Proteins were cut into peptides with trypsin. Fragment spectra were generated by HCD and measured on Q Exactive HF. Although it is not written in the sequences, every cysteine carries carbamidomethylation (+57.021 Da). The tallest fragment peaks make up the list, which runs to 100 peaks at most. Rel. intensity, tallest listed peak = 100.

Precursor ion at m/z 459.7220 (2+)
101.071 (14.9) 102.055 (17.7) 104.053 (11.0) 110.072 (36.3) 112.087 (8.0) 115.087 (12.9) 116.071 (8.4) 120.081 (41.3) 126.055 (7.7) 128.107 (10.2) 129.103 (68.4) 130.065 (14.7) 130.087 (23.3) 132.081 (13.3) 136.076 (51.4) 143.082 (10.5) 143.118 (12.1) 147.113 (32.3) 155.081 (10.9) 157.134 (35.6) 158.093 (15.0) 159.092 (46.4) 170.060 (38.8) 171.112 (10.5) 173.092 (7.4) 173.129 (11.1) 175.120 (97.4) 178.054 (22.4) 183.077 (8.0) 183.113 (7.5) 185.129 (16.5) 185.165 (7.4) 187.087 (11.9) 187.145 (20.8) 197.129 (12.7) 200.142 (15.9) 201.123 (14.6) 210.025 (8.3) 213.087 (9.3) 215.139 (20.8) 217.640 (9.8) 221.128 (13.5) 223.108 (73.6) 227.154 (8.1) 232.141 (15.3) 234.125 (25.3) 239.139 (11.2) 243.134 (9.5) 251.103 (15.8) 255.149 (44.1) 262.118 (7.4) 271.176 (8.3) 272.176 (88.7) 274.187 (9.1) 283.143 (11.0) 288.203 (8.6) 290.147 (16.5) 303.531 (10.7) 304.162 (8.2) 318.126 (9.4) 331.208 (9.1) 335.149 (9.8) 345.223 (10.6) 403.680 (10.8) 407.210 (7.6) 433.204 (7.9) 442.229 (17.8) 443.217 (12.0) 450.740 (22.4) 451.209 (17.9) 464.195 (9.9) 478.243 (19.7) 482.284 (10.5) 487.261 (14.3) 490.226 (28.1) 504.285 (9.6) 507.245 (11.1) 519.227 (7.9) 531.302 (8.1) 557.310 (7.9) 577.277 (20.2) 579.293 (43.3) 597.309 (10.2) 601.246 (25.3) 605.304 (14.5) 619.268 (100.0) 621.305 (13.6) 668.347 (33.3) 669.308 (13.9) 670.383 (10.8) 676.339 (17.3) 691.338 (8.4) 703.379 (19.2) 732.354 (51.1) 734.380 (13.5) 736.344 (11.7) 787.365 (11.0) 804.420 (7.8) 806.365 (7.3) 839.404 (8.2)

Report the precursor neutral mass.
Mass (neutral) 917.429 Da, computed as (m/z − 1.00728) × 2.

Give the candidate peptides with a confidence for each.
WIEAEDR - 99%

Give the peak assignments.
102.055 is immonium E; 112.087 is immonium R-NH3; 158.093 is y1-NH3; 159.092 is immonium W; 175.120 is y1; 272.176 is a2; 290.147 is y2; 443.217 is internal-IEAE; 451.209 is prec-NH3(2+); 490.226 is y4; 619.268 is y5; 732.354 is y6

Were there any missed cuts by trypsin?
Missed cleavages: none.

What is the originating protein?
PepF/M3 family oligoendopeptidase (DFP98_11548, A0A3D9JMX2, Cohnella phaseoli), residues 341 to 347; the same sequence is also encoded elsewhere (other genes: 1).

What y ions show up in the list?
y1, y2, y4, y5 and y6.

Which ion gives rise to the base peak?
The peak at m/z 619.268 belongs to y5, i.e. the last 5 residues (EAEDR), charge 1+.